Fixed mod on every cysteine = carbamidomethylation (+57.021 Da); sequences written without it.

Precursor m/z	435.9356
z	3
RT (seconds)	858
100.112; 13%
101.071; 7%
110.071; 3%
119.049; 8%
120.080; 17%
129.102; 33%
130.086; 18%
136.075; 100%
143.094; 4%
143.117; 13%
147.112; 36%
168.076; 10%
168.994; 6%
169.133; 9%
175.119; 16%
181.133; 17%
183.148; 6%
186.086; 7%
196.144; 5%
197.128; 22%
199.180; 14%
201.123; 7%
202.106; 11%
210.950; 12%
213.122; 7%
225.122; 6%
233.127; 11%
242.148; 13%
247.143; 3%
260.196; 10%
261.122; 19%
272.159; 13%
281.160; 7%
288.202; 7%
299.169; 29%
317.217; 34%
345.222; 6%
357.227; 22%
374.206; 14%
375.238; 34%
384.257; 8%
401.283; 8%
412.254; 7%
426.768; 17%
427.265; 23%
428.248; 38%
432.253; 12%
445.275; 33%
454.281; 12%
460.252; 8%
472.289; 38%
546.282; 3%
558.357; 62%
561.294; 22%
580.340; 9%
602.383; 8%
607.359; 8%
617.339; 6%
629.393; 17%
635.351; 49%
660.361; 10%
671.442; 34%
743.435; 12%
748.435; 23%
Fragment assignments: 101.071 [Imm-Q] | 120.080 [Imm-F] | 129.102 [y1-H2O] | 130.086 [y1-NH3] | 136.075 [Imm-Y] | 147.112 [y1] | 169.133 [int VP-CO] | 186.086 [int QG] | 197.128 [int VP] | 233.127 [int PY-CO] | 242.148 [int IQ] | 247.143 [int FV] | 260.196 [y2] | 261.122 [int PY] | 299.169 [int IQG] | 317.217 [y3] | 357.227 [b3-H2O] | 374.206 [int PYL] | 375.238 [b3] | 412.254 [int LIQG] | 427.265 [y4-H2O] | 428.248 [y4-NH3] | 445.275 [y4] | 454.281 [b4-H2O] | 472.289 [b4] | 558.357 [y5] | 580.340 [b10++] | 607.359 [a5] | 617.339 [b5-H2O] | 635.351 [b5] | 671.442 [y6] | 748.435 [b6]
Hits:
- KFVPYLIQGIK - 0.99
Calculated monoisotopic mass: 1304.7856 Da
Precursor mass error: -0.5 ppm
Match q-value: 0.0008
From protein: Inosine-5'-monophosphate dehydrogenase (impdh, Q54QQ0)
Position in protein: 456-466
Protein's organism: Dictyostelium discoideum
Measured neutral mass: 1304.785 Da
Order not fixed by the main ion series: K1-V3

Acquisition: The study covers Dictyostelium discoideum and Salmonella enterica subsp. enterica serovar Typhimurium str. 14028S. The sample: fraction: gel slice 5. Digestion: trypsin. MS/MS on Q Exactive, fragmentation by HCD.